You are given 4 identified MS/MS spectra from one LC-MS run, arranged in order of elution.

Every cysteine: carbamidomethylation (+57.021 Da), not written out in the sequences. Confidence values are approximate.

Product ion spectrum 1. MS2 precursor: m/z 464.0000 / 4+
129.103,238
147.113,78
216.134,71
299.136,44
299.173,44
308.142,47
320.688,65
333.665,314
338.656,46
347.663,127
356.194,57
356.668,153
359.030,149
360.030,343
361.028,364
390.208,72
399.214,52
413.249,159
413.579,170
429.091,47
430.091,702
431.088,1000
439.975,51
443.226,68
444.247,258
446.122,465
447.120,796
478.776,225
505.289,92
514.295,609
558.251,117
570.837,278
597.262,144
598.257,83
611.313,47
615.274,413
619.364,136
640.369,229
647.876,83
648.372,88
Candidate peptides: {"(ac)-KEGSDGPLATSKPVPAEK": "90%"}
Precursor mass error: +7.1 ppm
Fragment matches: 129.103 y1-H2O; 147.113 y1; 320.688 y6++; 413.249 y12+++; 444.247 y4; 478.776 y9++; 505.289 y10-H2O++; 514.295 y10++; 570.837 y11++; 619.364 y12++; 640.369 y6; 647.876 y13++; 648.372 y13++ isotope

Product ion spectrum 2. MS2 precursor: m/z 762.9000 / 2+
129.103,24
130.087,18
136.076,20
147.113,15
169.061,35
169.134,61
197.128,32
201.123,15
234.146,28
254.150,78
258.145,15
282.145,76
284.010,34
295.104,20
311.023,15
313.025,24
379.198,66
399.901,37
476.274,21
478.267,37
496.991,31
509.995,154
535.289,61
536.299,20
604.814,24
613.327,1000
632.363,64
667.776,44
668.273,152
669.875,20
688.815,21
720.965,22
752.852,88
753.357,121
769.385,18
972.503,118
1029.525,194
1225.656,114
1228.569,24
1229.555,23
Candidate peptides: {"(ac)-SGLPVGPENGVELSK": "99%"}
Precursor mass error: +1.5 ppm
Fragment matches: 129.103 y1-H2O; 130.087 y1-NH3; 147.113 y1; 169.061 b2-H2O; 169.134 PV-CO internal; 197.128 PV internal; 201.123 LS internal; 234.146 y2; 254.150 PVG internal; 282.145 b3-H2O; 379.198 b4-H2O; 476.274 y4; 478.267 b5-H2O; 535.289 b6-H2O; 604.814 y12-NH3++; 613.327 y12++; 632.363 y6; 669.875 y13++; 972.503 y9; 1029.525 y10; 1225.656 y12

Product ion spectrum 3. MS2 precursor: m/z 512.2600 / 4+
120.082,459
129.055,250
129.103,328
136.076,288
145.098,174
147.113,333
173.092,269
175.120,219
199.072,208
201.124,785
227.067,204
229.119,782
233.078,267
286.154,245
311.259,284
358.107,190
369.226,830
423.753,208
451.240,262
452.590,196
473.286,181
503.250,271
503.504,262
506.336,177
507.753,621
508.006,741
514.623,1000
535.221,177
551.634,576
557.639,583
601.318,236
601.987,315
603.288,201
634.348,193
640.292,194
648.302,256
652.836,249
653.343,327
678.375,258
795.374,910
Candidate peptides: {"EDMESVLDKM(ox)RDHLIAK": "90%"}
Precursor mass error: +9.1 ppm
Fragment matches: 129.103 y1-H2O; 147.113 y1; 201.124 y2-NH3; 227.067 b2-H2O; 358.107 b3-H2O; 451.240 y15++++; 452.590 y11+++; 507.753 prec-H2O++++; 508.006 prec-NH3++++; 514.623 y13+++; 557.639 y14+++; 601.318 y15+++; 678.375 y11++

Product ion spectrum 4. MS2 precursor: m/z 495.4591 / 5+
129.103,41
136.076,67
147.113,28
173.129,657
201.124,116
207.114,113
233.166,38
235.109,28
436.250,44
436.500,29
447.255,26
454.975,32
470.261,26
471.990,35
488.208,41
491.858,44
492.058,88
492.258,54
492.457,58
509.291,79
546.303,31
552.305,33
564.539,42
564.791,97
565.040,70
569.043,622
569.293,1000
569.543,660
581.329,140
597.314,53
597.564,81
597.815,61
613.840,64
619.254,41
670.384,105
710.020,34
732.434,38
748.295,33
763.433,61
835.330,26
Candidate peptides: {"SLSREDMESVLDKMRDHLIAK": "90%"}
Precursor mass error: +5.1 ppm
Fragment matches: 129.103 y1-H2O; 147.113 y1; 173.129 a2; 201.124 b2; 447.255 y11+++; 488.208 SRED internal; 491.858 prec-H2O^5; 492.058 prec-NH3^5; 492.258 prec-NH3^5 isotope; 492.457 prec-NH3^5 2nd isotope; 509.291 y13+++; 552.305 y14+++; 613.840 y10++; 670.384 y11++; 763.433 y13++

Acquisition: organism=Homo sapiens. Protease used: trypsin. Frag. method: HCD.